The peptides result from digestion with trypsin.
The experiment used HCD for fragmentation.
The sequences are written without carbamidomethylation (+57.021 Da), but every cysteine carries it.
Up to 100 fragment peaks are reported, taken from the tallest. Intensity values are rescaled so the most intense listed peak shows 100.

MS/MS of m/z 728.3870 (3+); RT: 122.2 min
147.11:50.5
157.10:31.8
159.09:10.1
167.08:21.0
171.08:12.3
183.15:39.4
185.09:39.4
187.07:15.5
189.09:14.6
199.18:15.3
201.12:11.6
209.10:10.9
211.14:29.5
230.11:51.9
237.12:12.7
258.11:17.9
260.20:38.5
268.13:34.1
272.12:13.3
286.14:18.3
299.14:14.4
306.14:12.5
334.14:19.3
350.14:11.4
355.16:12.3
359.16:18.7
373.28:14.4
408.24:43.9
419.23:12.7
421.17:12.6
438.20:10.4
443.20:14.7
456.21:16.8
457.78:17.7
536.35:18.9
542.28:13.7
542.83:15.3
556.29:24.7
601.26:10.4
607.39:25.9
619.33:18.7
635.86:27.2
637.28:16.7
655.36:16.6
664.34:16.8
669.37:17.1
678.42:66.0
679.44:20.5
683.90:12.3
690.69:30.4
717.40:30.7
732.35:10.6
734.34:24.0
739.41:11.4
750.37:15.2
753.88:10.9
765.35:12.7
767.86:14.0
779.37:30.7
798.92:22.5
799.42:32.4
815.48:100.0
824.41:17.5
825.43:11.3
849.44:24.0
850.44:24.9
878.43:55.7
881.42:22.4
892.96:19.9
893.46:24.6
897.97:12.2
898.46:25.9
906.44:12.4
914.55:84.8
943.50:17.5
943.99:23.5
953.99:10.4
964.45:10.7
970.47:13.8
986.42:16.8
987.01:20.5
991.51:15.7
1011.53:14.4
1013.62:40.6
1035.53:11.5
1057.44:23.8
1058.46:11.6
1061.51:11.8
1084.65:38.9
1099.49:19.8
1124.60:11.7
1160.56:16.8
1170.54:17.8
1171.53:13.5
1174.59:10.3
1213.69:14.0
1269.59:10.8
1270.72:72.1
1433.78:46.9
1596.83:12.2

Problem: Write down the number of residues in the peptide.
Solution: It has 20 residues.

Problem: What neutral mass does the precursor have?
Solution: 2182.139 Da, from (m/z − 1.00728) × 3.

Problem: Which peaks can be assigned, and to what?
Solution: y1+ at 147.11, y2+ at 260.20, y3+ at 373.28, y4+ at 536.35, y5+ at 607.39, y6+ at 678.42, y7+ at 815.48, y7++ at 408.24, y8+ at 914.55, y8++ at 457.78, y9+ at 1013.62, y10+ at 1084.65, y10++ at 542.83, y11+ at 1213.69, y12+ at 1270.72, y12++ at 635.86, y13+ at 1433.78, y13++ at 717.40, y14+ at 1596.83, y14++ at 798.92, y15++ at 849.44, y16++ at 892.96, y17++ at 943.50, y18++ at 987.01, y19++ at 1035.53, y19+++ at 690.69, b2+ at 211.14, b7+ at 750.37, b9+ at 970.47, b10+ at 1099.49, b11+ at 1170.54, b12+ at 1269.59, b16++ at 824.41, b7-H2O+ at 732.35, a2+ at 183.15, int PS-CO at 157.10, int PS-H2O at 167.08, int ST-H2O at 171.08, int PS at 185.09, int GE at 187.07, int ST at 189.09, int HA at 209.10, int GEA at 258.11, int PST-H2O at 268.13, int PST at 286.14, int AAY at 306.14, int YGE at 350.14, int AAYL at 419.23, int YGEA at 421.17, int HAAY at 443.20, int PSTSTY at 637.28, y14++ iso1 at 799.42, y16++ iso1 at 893.46, y17++ iso1 at 943.99

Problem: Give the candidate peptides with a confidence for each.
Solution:
1. IPSTSTYYGEAVVHAAYLLK | 99%